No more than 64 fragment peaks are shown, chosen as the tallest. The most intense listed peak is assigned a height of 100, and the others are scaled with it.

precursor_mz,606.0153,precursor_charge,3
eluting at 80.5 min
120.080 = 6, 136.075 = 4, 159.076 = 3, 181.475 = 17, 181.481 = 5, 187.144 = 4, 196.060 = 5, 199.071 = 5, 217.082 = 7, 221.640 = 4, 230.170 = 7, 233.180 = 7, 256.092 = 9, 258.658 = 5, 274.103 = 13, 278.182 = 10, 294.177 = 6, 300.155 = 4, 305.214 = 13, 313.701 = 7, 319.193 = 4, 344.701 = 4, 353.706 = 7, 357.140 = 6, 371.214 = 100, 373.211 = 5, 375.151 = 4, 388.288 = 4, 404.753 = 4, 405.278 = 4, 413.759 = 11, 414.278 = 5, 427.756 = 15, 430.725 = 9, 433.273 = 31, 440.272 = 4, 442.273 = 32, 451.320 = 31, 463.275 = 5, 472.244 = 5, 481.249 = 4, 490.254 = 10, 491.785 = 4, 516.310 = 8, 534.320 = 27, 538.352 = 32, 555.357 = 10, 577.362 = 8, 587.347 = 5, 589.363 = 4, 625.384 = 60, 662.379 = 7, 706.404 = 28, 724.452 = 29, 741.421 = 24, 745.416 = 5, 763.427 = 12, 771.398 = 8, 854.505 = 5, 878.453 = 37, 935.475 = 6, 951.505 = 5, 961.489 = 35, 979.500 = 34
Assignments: 159.076: internal TG, 199.071: internal DT-H2O, 217.082: internal DT, 256.092: internal TGD-H2O, 274.103: internal TGD, 305.214: intact tag, 375.151: internal TGDT, 405.278: a1, 433.273: b1, 451.320: y1, 516.310: b2-H2O, 534.320: b2, 538.352: y2, 577.362: a3, 587.347: b3-H2O, 625.384: y3, 706.404: b4, 724.452: y4, 745.416: b5-H2O, 763.427: b5, 878.453: b6, 951.505: a7, 961.489: b7-H2O, 979.500: b7
Call: [TMTpro]-QTATGDTIVSSK[TMTpro] (confident, 99%)
Molecular formula: C65[13C]14H136N16[15N]4O27 | Theoretical neutral mass: 1815.0235 Da | Precursor error: +0.3 ppm | Explained intensity: 53% | Bond coverage: 10 of 11 | Neutral mass: 1815.024 Da | Residues whose order the peaks leave open: A3-T4

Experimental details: Organisms in this study: Homo sapiens and Mus musculus. Digested with trypsin. Setup: Orbitrap Eclipse, HCD.